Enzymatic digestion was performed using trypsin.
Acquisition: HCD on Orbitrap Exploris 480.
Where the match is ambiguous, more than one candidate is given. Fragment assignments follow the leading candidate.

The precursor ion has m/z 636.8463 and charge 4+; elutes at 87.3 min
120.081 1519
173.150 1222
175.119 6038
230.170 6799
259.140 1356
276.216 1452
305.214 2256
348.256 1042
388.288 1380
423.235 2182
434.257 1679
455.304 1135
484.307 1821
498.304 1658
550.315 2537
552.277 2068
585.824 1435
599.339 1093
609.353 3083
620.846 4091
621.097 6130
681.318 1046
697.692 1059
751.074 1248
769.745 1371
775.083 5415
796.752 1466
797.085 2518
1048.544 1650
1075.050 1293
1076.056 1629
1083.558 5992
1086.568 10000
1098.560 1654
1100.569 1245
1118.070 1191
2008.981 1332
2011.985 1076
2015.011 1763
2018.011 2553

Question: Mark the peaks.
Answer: y1 +R = 175.12; y3 +FT = 423.24; y4 +E = 552.28; y5 +E = 681.32; b1 +[TMTpro]-E = 434.26; b3²⁺ +K[TMTpro]E = 498.30; b5²⁺ +MA = 599.34; y2-NH3 = 259.14; precursor-CH4SO⁴⁺ = 620.85; immonium F = 120.08; intact tag = 305.21; precursor-CH4SO⁴⁺+i = 621.10

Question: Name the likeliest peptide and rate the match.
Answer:
#1 [TMTpro]-EK[TMTpro]EMASM[Oxidation]K[TMTpro]EEFTR (0.85)
#2 [TMTpro]-EK[TMTpro]EM[Oxidation]ASMK[TMTpro]EEFTR (0.10)
Localization is not certain.

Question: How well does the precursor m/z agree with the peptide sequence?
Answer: The computed m/z is 636.8459; the error is therefore +0.6 ppm.

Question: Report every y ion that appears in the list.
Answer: y1, y3, y4 and y5.